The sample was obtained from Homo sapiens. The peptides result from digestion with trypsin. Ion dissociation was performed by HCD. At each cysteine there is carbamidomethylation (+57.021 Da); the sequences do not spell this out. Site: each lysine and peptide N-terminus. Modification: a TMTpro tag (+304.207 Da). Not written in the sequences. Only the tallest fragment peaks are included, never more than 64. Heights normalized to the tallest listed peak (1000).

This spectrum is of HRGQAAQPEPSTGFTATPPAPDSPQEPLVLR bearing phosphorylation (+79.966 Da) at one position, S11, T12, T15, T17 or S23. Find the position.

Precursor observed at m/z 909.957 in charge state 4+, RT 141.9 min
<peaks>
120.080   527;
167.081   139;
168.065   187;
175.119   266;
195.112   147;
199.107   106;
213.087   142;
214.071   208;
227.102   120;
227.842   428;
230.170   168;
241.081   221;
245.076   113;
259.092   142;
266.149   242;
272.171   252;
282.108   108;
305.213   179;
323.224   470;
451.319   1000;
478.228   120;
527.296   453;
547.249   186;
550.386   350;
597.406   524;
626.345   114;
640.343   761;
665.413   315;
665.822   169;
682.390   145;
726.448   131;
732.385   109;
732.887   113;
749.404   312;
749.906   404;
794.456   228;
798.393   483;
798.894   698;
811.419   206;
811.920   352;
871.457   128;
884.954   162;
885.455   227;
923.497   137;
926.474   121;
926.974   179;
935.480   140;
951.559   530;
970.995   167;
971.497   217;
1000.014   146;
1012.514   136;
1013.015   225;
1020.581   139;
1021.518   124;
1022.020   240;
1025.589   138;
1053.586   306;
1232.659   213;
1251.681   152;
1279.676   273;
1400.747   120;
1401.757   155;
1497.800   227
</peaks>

The modification is assigned to S23: HRGQAAQPEPSTGFTATPPAPDS[Phospho]PQEPLVLR. Fits S23, not T17: y11++ at 665.822, y14++ at 798.393 and b17++ at 1021.518. Evidence: y11++ at 665.822, y14++ at 798.393 and b16++ at 970.995. Fits S23. Does not fit T15. Ion evidence (y11++ at 665.822, y14++ at 798.393 and b13++ at 811.419) fits S23, not T12.

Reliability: 99%
Interpreted peaks: 175.119 is y1, 597.406 is y5, 726.448 is y6, 951.559 is y8, 665.822 is y11++, 798.393 is y14++, 1053.586 is b7, 527.296 is b7++, 1279.676 is b9, 640.343 is b9++, 732.385 is b11++, 811.419 is b13++, 884.954 is b14++, 935.480 is b15++, 970.995 is b16++, 1021.518 is b17++, 1020.581 is y9-H3PO4, 1232.659 is y11-H3PO4, 1400.747 is y13-H3PO4, 1497.800 is y14-H3PO4, 749.404 is y14-H3PO4++, 926.474 is b15-H2O++, 1012.514 is b17-H2O++, 1013.015 is b17-NH3++, 1025.589 is a7, 1251.681 is a9, 885.455 is p-H3PO4++++, 195.112 is internal PP, 199.107 is internal TP, 213.087 is internal PD, 227.102 is internal PE, 266.149 is internal PPA, 478.228 is internal PPAPD, 120.080 is imm F, 305.213 is cleaved tag, 732.887 is b11++ M+1, 749.906 is y14-H3PO4++ M+1, 798.894 is y14++ M+1, 811.920 is b13++ M+1, 926.974 is b15-H2O++ M+1, 971.497 is b16++ M+1, 1022.020 is b17++ M+1, 1401.757 is y13-H3PO4 M+1